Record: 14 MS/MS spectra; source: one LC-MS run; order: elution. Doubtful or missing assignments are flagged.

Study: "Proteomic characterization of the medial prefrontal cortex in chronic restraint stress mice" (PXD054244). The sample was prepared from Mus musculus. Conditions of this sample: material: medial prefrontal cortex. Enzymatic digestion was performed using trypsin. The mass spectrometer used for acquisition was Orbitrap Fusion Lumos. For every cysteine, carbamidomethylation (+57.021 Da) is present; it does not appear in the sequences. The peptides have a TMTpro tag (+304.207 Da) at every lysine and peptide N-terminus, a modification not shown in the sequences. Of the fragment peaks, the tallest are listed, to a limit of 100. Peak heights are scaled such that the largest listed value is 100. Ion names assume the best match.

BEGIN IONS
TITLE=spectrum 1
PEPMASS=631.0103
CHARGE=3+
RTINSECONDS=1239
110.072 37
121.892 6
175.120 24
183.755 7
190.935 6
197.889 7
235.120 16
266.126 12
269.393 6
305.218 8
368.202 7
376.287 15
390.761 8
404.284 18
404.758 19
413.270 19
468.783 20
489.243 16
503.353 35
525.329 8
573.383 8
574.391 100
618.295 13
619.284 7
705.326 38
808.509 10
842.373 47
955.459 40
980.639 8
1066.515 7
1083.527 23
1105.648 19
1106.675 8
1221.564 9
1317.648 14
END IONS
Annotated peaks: 175.120 y1 +R, 489.243 y4 +ANE, 618.295 y5 +E, 705.326 y6 +S, 842.373 y7 +H, 955.459 y8 +L, 1083.527 y9 +Q, 1317.648 y11 +PH, 404.284 b1 +V, 503.353 b2 +V, 574.391 b3 +A, 808.509 b5 +PH, 404.758 b5++, 468.783 b6++ +Q, 525.329 b7++ +L, 1066.515 y9-NH3, 376.287 a1, 235.120 internal-PH, 266.126 internal-HQ, 110.072 imm. H, 305.218 tag ion
Suggested sequence: VVAPHQLHSEANER (confidence 99%)
Source protein: Mitochondrial import inner membrane translocase subunit Tim29 (Timm29, Q8BGX2) | Protein's organism: Mus musculus | Observed mass: 1890.009 Da

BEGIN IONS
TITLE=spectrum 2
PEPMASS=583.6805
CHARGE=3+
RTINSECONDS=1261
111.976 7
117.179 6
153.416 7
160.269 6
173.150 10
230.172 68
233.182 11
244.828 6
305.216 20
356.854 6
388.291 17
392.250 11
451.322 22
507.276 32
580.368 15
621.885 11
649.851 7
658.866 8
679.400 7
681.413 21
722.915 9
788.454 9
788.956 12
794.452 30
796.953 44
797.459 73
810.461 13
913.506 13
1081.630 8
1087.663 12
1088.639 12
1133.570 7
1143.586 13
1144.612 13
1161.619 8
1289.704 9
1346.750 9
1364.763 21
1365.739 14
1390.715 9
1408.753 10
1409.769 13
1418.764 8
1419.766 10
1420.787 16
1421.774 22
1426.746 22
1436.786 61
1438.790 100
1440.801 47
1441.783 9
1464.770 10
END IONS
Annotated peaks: 451.322 y1 +K, 580.368 y2 +E, 681.413 y3 +T, 810.461 y4 +E, 621.885 y5++ +K, 679.400 y6++ +D, 392.250 b1 +S, 507.276 b2 +D, 649.851 b6++, 305.216 tag ion
Suggested sequence: SDKETEK (confidence 90%)
Source protein: Cytoskeleton-associated protein 5 (Ckap5, A2AGT5) | Protein's organism: Mus musculus | Observed mass: 1748.020 Da

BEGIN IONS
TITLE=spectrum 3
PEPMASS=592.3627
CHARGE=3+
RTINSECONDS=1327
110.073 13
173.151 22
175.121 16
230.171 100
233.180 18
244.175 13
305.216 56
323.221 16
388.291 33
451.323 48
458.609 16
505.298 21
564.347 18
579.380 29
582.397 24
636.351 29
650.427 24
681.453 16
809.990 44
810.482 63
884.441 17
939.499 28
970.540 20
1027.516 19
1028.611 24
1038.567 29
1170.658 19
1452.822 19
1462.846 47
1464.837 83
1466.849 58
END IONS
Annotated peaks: 451.323 y1 +K, 579.380 y2 +Q, 650.427 y3 +A, 939.499 y5 +CE, 1038.567 y6 +V, 305.216 tag ion
Suggested sequence: KVCEAQK (confidence 99%)
Source protein: E3 SUMO-protein ligase RanBP2 (Ranbp2, Q9ERU9) | Protein's organism: Mus musculus | Observed mass: 1774.066 Da

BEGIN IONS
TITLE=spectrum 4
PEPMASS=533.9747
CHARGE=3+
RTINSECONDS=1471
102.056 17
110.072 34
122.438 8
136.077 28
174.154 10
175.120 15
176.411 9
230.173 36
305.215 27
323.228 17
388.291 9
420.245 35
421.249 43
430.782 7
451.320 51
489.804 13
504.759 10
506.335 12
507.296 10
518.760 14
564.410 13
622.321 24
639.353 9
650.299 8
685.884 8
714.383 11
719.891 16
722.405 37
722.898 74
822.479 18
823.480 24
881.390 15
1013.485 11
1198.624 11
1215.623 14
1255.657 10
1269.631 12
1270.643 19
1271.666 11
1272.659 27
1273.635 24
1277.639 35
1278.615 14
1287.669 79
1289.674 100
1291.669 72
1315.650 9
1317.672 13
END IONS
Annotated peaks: 451.320 y1 +K, 564.410 y2 +I, 489.804 y5++ +REE, 507.296 b2 +MA, 622.321 b3 +D, 518.760 b6++ +REE, 102.056 imm. E, 305.215 tag ion
Suggested sequence: MADREEIK (confidence 90%)
Source protein: Interactor protein for cytohesin exchange factors 1 (Ipcef1, Q5DU31) | Protein's organism: Mus musculus | Observed mass: 1598.902 Da

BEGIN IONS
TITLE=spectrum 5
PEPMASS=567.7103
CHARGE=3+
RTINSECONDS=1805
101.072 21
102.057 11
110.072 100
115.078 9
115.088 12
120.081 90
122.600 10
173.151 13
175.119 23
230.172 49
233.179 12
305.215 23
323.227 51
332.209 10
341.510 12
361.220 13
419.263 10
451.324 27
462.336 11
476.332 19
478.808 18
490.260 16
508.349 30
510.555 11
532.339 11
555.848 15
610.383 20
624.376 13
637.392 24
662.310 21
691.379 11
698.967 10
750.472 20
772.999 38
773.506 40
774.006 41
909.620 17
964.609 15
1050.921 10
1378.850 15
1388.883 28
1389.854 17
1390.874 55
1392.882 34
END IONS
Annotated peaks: 451.324 y1 +K, 508.349 y2 +G, 637.392 y3 +E, 750.472 y4 +I, 964.609 y6 +TL, 476.332 b3++ +KTL, 102.057 imm. E, 305.215 tag ion
Suggested sequence: KTLIEGK (confidence 90%)
Source protein: Prolow-density lipoprotein receptor-related protein 1 (Lrp1, Q91ZX7) | Protein's organism: Mus musculus | Observed mass: 1700.109 Da

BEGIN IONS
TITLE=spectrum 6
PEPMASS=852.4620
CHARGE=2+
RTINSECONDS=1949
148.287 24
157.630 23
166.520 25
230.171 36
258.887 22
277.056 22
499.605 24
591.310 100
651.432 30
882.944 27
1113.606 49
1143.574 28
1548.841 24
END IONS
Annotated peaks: 651.432 y3 +LSK, 1113.606 y7, 591.310 b4
Suggested sequence: GGGDPYSDLSK (confidence 60%)
Observed mass: 1702.909 Da

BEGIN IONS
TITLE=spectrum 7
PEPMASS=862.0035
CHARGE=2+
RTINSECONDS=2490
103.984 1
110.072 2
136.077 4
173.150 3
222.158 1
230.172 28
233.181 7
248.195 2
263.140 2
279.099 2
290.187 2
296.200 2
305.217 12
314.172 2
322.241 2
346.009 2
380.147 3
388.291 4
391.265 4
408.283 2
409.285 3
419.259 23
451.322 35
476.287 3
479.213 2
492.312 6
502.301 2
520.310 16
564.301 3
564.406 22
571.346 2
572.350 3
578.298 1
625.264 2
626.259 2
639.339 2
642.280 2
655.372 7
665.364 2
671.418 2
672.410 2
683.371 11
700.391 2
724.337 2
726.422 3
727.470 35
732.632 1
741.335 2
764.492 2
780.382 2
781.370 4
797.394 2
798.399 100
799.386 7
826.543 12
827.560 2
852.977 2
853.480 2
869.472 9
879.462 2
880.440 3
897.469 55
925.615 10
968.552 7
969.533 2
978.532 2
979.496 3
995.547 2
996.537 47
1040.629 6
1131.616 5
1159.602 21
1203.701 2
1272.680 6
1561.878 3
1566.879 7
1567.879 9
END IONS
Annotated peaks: 451.322 y1 +K, 564.406 y2 +L, 727.470 y3 +Y, 826.543 y4 +V, 925.615 y5 +V, 1040.629 y6 +D, 1203.701 y7 +Y, 419.259 b1 +N, 520.310 b2 +T, 683.371 b3 +Y, 798.399 b4 +D, 897.469 b5 +V, 996.537 b6 +V, 1159.602 b7 +Y, 1272.680 b8 +L, 502.301 b2-H2O, 665.364 b3-H2O, 780.382 b4-H2O, 781.370 b4-NH3, 879.462 b5-H2O, 880.440 b5-NH3, 978.532 b6-H2O, 391.265 a1, 492.312 a2, 655.372 a3, 869.472 a5, 263.140 internal-VY, 279.099 internal-YD, 314.172 internal-DVV, 380.147 internal-TYD, 479.213 internal-TYDV, 136.077 imm. Y, 305.217 tag ion
Suggested sequence: NTYDVVYLK (confidence 99%)
Observed mass: 1721.992 Da

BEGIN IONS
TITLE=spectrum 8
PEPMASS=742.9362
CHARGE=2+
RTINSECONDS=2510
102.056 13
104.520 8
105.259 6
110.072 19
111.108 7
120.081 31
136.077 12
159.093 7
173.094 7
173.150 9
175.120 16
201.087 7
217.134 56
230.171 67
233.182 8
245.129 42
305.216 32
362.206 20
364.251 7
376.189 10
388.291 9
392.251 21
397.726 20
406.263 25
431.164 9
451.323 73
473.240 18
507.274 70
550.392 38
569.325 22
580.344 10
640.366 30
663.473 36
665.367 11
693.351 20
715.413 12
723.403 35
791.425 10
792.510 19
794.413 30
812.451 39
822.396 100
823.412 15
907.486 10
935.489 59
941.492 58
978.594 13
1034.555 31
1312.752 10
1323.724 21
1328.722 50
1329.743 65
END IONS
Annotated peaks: 451.323 y1 +K, 550.392 y2 +V, 663.473 y3 +L, 792.510 y4 +E, 978.594 y5 +W, 392.251 b1 +S, 507.274 b2 +D, 693.351 b3 +W, 822.396 b4 +E, 935.489 b5 +L, 1034.555 b6 +V, 364.251 a1, 665.367 a3, 907.486 a5, 102.056 imm. E, 159.093 imm. W, 305.216 tag ion
Suggested sequence: SDWELVK (confidence 99%)
Source protein: VPS10 domain-containing receptor SorCS2 (Sorcs2, Q9EPR5) | Protein's organism: Mus musculus | Observed mass: 1483.858 Da

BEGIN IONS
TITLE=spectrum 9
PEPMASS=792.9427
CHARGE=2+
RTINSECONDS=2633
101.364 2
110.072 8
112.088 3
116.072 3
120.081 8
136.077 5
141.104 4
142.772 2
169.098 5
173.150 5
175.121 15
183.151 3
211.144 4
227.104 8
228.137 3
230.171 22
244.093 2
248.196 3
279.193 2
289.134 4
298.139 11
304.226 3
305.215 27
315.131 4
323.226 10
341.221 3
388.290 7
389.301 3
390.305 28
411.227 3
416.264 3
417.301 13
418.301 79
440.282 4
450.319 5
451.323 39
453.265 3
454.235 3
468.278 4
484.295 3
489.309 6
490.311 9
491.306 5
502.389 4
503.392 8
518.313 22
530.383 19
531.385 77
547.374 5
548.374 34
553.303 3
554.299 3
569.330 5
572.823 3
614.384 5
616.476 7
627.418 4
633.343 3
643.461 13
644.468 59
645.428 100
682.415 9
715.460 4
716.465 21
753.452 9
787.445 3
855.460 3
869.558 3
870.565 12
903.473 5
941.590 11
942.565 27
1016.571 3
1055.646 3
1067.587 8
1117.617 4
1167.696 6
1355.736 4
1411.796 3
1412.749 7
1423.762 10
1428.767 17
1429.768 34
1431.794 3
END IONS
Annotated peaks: 175.121 y1 +R, 518.313 y4 +LVM, 633.343 y5 +D, 903.473 y8 +AAQ, 1016.571 y9 +L, 1117.617 y10 +T, 468.278 b1 +Y, 569.330 b2 +T, 682.415 b3 +L, 753.452 b4 +A, 1067.587 b7 +AQD, 289.134 y2-NH3, 440.282 a1, 112.088 imm. R-NH3, 136.077 imm. Y, 305.215 tag ion
Suggested sequence: YTLAAQDLVMR (confidence 90%)
Source protein: Protein phosphatase 1H (Ppm1h, Q3UYC0) | Protein's organism: Mus musculus | Observed mass: 1583.871 Da

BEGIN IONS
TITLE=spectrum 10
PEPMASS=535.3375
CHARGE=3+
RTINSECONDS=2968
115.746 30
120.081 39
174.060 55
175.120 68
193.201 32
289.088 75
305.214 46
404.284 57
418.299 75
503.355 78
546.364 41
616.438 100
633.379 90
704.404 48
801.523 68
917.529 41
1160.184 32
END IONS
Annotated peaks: 175.120 y1 +R, 633.379 y5, 704.404 y6 +A, 917.529 y9 +GGV, 404.284 b1 +V, 503.355 b2 +V, 616.438 b3 +L, 801.523 b6 +AGG, 120.081 imm. F, 305.214 tag ion
Suggested sequence: VVLAGGVAPTLFR (confidence 99%)
Source protein: Fermitin family homolog 3 (Fermt3, Q8K1B8) | Protein's organism: Mus musculus | Observed mass: 1602.991 Da

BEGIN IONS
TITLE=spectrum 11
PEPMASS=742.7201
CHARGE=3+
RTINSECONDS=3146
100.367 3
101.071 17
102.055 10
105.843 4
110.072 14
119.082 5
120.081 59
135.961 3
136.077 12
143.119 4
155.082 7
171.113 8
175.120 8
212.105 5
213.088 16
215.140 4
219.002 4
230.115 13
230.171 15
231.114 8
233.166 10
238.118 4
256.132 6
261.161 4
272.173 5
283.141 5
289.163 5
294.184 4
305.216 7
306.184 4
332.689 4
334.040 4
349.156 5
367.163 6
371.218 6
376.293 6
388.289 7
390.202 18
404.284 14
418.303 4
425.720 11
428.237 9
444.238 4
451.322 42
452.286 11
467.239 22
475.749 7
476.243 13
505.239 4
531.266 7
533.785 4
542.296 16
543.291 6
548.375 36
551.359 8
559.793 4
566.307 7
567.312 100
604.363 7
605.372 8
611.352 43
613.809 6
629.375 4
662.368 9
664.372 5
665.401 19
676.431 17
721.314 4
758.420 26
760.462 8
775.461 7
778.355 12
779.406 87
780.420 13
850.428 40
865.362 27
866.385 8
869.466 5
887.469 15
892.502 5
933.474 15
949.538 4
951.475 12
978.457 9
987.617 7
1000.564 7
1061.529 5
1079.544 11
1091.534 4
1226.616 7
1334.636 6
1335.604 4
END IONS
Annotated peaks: 451.322 y1 +K, 611.352 y2 +C, 306.184 y2++, 758.420 y3 +F, 887.469 y4 +E, 444.238 y4++, 1000.564 y5 +I, 452.286 b1 +F, 567.312 b2 +D, 664.372 b3 +P, 779.406 b4 +D, 850.428 b5 +A, 951.475 b6 +T, 1079.544 b7 +Q, 1226.616 b8 +F, 869.466 y4-H2O, 933.474 b6-H2O, 1061.529 b7-H2O, 390.202 internal-FIE, 101.071 imm. Q, 102.055 imm. E, 120.081 imm. F, 305.216 tag ion
Suggested sequence: FDPDATQFIEFCK (confidence 99%)
Observed mass: 2225.138 Da

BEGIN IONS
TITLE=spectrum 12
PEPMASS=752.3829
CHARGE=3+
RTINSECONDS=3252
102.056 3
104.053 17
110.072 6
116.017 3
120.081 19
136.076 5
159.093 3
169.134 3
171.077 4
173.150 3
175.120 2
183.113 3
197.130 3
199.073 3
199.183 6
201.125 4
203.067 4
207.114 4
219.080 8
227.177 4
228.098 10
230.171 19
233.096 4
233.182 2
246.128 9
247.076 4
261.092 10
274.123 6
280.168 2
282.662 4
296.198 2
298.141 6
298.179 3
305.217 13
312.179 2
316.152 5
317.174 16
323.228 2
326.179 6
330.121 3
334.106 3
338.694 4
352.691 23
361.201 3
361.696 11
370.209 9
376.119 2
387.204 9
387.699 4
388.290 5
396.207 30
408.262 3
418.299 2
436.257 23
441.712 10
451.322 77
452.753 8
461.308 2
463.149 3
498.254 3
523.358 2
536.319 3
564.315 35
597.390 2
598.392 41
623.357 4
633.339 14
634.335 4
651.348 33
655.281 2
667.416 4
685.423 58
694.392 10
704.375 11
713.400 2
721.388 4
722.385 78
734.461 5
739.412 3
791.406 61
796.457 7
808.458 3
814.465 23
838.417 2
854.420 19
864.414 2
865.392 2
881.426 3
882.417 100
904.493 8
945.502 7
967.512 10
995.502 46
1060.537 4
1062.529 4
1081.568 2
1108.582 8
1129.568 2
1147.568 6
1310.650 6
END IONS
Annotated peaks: 451.322 y1 +K, 598.392 y2 +F, 685.423 y3 +S, 814.465 y4 +E, 945.502 y5 +M, 1060.537 y6 +D, 1147.568 y7 +S, 436.257 b1 +M, 564.315 b2 +Q, 651.348 b3 +S, 722.385 b4 +A, 882.417 b5 +C, 995.502 b6 +L, 1108.582 b7 +L, 1310.650 b9 +SD, 667.416 y3-H2O, 796.457 y4-H2O, 633.339 b3-H2O, 704.375 b4-H2O, 864.414 b5-H2O, 865.392 b5-NH3, 408.262 a1, 536.319 a2, 623.357 a3, 694.392 a4, 854.420 a5, 967.512 a6, 183.113 internal-LS-H2O, 199.183 internal-LL-CO, 201.125 internal-LS, 203.067 internal-SD, 219.080 internal-DM-CO, 227.177 internal-LL, 233.096 internal-ME-CO, 246.128 internal-CL-CO, 247.076 internal-DM, 261.092 internal-ME, 274.123 internal-CL, 298.141 internal-LSD-H2O, 316.152 internal-LSD, 334.106 internal-SDM, 376.119 internal-DME, 463.149 internal-SDME, 102.056 imm. E, 104.053 imm. M, 120.081 imm. F, 305.217 tag ion
Suggested sequence: MQSACLLSDMESFK (confidence 90%)
Source protein: Rab3 GTPase-activating protein catalytic subunit (Rab3gap1, Q80UJ7) | Protein's organism: Mus musculus | Observed mass: 2254.127 Da

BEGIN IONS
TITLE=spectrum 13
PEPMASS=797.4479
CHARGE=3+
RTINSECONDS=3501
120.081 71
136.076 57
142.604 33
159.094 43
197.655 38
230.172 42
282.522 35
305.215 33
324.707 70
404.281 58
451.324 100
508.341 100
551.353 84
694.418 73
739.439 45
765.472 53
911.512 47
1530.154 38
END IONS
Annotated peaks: 451.324 y1 +K, 508.341 y2 +G, 694.418 y3 +W, 765.472 y4 +A, 404.281 b1 +V, 551.353 b2 +F, 911.512 y5-NH3, 120.081 imm. F, 136.076 imm. Y, 159.094 imm. W, 305.215 tag ion
Suggested sequence: VFPLSCVVQQYAWGK (confidence 90%)
Source protein: Mannose-6-phosphate isomerase (Mpi, Q924M7) | Protein's organism: Mus musculus | Observed mass: 2389.322 Da

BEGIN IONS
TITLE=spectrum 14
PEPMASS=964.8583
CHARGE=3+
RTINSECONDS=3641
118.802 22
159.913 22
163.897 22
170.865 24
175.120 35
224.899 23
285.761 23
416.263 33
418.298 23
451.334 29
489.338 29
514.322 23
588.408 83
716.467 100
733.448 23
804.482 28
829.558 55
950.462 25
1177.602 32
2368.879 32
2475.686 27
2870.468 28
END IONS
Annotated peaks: 175.120 y1 +R, 416.263 y3 +QI, 733.448 y6 +AFV, 804.482 y7 +A, 418.298 b1 +I, 489.338 b2 +A, 588.408 b3 +V, 716.467 b4 +Q, 829.558 b5 +L
Suggested sequence: IAVQLQSIEADMLDQEAAFVQIR (confidence 90%)
Source protein: Golgin subfamily A member 3 (Golga3, P55937) | Protein's organism: Mus musculus | Observed mass: 2891.553 Da